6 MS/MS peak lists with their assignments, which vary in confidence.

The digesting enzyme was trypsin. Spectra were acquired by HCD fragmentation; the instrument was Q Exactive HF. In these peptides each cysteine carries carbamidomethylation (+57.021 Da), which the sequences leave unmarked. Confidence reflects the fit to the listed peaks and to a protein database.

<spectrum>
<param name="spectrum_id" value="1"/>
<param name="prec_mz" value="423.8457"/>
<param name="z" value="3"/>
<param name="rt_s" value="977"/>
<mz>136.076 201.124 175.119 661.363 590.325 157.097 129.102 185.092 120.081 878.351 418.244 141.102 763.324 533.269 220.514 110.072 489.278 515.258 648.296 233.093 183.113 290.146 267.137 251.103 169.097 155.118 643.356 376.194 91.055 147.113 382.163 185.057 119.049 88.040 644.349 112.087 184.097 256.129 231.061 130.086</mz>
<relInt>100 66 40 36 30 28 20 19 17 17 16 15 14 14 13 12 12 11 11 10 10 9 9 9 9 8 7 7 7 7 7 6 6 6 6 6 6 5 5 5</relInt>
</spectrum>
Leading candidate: SQGKDDDSFDR [uncertain]
Matched peaks: immonium D (88.040), immonium R-NH3 (112.087), immonium F (120.081), y1 (175.119), y2 (290.146)

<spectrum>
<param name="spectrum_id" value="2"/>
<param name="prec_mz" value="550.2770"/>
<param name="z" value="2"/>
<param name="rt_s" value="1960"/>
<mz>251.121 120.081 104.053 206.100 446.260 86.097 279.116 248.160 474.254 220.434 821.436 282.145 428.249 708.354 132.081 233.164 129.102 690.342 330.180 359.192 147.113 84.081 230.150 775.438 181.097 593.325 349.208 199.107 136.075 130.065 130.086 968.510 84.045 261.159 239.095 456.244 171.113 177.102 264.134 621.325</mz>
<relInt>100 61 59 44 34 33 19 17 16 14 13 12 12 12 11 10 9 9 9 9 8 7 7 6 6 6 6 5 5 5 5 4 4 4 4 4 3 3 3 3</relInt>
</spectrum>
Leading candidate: MFLWM[+15.9949]VTR [outside chance]
Matched peaks: immonium L/I (86.097), immonium M (104.053), immonium F (120.081), int FL-CO (233.164), a2 (251.121), int FL (261.159), b2 (279.116), y5-H2O (690.342), y5 (708.354), y6 (821.436), y7 (968.510)

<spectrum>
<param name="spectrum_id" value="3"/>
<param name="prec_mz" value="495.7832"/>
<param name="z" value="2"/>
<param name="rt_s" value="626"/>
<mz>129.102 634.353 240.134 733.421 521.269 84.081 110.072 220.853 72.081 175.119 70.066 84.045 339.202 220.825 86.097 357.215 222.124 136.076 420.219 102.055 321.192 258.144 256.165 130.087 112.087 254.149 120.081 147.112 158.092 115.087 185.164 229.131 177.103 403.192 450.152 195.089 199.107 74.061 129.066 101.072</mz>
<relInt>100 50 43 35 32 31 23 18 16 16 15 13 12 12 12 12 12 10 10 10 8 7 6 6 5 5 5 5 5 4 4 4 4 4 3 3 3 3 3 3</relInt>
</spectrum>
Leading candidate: KEVLNM[+15.9949]LK [outside chance]
Matched peaks: immonium V (72.081), immonium E-H2O (84.045), immonium K-NH3 (84.081), immonium L/I (86.097), immonium E (102.055), y1-H2O (129.102), y1-NH3 (130.087), y1 (147.112), b2-H2O (240.134), b2 (258.144), b3-H2O (339.202), b3 (357.215), y4 (521.269), y5 (634.353), y6 (733.421)

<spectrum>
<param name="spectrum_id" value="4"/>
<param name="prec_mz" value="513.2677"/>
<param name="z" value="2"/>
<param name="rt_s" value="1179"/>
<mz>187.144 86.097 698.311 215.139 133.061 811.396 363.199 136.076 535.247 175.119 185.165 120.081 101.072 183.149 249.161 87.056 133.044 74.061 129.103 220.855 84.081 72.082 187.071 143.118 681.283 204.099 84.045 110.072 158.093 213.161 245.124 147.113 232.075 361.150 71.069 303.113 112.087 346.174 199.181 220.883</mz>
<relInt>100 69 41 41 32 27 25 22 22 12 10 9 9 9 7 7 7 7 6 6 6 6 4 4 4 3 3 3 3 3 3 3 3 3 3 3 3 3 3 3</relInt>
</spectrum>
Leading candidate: none found

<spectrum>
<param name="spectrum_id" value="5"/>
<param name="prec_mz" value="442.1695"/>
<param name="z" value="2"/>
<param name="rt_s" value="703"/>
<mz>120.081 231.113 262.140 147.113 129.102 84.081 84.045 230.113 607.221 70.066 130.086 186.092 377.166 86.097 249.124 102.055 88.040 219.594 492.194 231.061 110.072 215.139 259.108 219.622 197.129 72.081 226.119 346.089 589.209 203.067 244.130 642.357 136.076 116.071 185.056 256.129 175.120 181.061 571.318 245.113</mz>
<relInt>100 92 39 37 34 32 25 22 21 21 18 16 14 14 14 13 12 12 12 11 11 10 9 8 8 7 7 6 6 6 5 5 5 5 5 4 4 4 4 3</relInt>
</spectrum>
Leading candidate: FDEDDDK [favoured] or FEDDDDK [outside chance]
Matched peaks, assuming the first: immonium E-H2O (84.045), immonium K-NH3 (84.081), immonium D (88.040), immonium E (102.055), immonium F (120.081), y1-H2O (129.102), y1-NH3 (130.086), y1 (147.113), y2-H2O (244.130), y2-NH3 (245.113), y2 (262.140), int DDD (346.089), y3 (377.166), y4 (492.194)

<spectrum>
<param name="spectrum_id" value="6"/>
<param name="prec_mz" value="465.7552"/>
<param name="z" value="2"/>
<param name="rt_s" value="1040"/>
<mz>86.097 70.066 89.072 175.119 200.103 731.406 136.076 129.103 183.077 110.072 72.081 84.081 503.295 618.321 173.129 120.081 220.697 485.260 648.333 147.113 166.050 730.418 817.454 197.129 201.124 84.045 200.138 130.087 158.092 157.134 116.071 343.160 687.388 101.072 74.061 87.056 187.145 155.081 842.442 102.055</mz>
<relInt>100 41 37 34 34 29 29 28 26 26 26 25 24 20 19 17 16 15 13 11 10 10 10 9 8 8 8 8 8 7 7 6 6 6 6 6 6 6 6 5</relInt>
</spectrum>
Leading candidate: AQIDNLTR [probable]
Matched peaks: immonium T (74.061), immonium Q-NH3 (84.045), immonium L/I (86.097), immonium N (87.056), immonium Q (101.072), y1-NH3 (158.092), y1 (175.119), b2-NH3 (183.077), b2 (200.103), int IDN (343.160), y4 (503.295), y5 (618.321), y6 (731.406), y7-NH3 (842.442)